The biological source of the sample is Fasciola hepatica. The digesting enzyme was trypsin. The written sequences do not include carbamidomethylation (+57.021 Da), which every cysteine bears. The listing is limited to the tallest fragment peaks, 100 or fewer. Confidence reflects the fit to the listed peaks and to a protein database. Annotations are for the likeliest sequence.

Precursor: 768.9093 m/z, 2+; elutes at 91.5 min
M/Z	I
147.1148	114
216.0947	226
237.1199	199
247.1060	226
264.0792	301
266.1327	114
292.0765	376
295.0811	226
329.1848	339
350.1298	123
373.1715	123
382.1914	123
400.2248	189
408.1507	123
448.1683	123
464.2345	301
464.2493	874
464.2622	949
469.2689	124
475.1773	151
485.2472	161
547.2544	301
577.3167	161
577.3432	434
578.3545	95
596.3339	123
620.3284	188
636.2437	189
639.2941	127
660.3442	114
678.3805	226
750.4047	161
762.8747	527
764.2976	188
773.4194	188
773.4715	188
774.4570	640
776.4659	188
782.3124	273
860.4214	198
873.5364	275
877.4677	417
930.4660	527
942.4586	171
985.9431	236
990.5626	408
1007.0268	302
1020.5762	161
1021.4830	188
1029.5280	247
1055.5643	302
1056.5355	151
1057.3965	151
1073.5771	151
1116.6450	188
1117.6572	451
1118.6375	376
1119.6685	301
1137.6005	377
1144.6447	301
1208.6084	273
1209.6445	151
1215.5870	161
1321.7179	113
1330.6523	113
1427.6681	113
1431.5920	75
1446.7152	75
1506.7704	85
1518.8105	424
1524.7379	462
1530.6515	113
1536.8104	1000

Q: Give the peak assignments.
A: y(1) = 147.1148, y(4) = 464.2493, y(5) = 577.3432, y(6) = 678.3805, y(8) = 877.4677, y(9) = 990.5626, y(10) = 1137.6005, y(12) = 1321.7179, b(2) = 216.0947, b(3) = 329.1848, b(4) = 400.2248, b(5) = 547.2544, b(6) = 660.3442, b(10) = 1073.5771, y(11)-CH4SO = 1144.6447, b(9)-H2O = 942.4586, b(10)-H2O = 1055.5643, b(10)-NH3 = 1056.5355, b(12)-H2O = 1209.6445, p = 1536.8104

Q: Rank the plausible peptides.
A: TNLAM(+15.99)LQATLPGYK
Confidence in the match: 0.99

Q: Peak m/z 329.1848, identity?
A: The m/z 329.1848 peak is b(3), meaning the first 3 residues (TNL), charge 1+.

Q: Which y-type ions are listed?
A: y1, y4, y5, y6, y8, y9, y10 and y12.

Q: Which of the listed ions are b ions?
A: b2, b3, b4, b5, b6 and b10.

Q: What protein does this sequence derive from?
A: phosphoenolpyruvate carboxykinase (GTP) (D915_000563, A0A4E0RNQ1), residues 324 to 337.